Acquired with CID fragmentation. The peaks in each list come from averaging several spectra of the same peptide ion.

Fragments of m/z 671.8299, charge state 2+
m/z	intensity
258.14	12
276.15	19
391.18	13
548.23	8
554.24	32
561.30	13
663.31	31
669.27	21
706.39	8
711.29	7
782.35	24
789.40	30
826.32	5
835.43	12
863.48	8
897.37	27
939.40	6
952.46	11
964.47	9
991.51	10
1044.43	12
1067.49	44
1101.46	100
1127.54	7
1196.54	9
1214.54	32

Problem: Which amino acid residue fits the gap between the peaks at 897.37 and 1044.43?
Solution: With a residue mass of 147.07, phenylalanine (F) matches the gap of 147.06.

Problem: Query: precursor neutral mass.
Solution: 1341.645 Da; that is (m/z − 1.00728) times 2.

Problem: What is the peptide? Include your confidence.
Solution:
1) KIGFDLDYDEK 99%

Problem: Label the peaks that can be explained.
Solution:
* 258.14 = y2-H2O
* 276.15 = y2
* 391.18 = y3
* 554.24 = y4
* 561.30 = b5
* 663.31 = prec-NH3++
* 669.27 = y5
* 782.35 = y6
* 789.40 = b7
* 897.37 = y7
* 952.46 = b8
* 1044.43 = y8
* 1067.49 = b9
* 1101.46 = y9
* 1196.54 = b10
* 1214.54 = y10

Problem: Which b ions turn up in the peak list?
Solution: b5, b7, b8, b9 and b10.